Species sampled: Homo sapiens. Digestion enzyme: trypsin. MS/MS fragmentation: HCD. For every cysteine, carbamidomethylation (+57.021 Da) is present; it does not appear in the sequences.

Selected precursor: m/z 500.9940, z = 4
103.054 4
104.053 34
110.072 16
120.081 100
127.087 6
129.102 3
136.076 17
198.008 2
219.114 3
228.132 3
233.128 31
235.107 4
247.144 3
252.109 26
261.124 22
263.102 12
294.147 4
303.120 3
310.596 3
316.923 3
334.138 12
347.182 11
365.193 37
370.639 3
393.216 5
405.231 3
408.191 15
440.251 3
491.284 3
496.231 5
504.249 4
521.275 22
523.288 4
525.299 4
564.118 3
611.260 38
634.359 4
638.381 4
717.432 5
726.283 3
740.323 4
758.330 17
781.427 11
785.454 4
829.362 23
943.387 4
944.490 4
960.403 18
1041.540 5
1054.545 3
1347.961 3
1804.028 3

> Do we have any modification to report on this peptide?
Yes. To report: oxidation on M15.

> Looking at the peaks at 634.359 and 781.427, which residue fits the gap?
A residue mass of 147.068, that of phenylalanine (F), matches the observed gap of 147.068.

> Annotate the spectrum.
y2 +M(ox)K (294.147), y3 +V (393.216), y4 +Q (521.275), y5 +I (634.359), y6 +F (781.427), y7 +Y (944.490), y8 +P (1041.540), b2 +HN (252.109), b3 +I (365.193), b4 +M (496.231), b5 +D (611.260), b6 +F (758.330), b7 +A (829.362), b8 +M (960.403), y1-H2O (129.102), y4-NH3 (504.249), y6-CH4SO (717.432), b3-H2O (347.182), b6-H2O (740.323), b8-NH3 (943.387), internal FA (219.114), internal NI (228.132), internal PY-CO (233.128), internal DF-CO (235.107), internal PY (261.124), internal DF (263.102), internal DFA (334.138), internal PYF (408.191), immonium M (104.053), immonium H (110.072), immonium F (120.081), immonium Y (136.076)

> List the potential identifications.
HNIMDFAMPYFIQVM(ox)K
P(correct): 99%
Alternative assignments: n/a

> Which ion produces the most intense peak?
The peak at m/z 120.081 is immonium F: the immonium ion of phenylalanine.

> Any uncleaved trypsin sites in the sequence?
Zero missed sites.

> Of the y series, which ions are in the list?
y2, y3, y4, y5, y6, y7 and y8.

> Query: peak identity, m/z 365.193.
m/z 365.193 is due to b3, that is, the first 3 residues (HNI), charge 1+.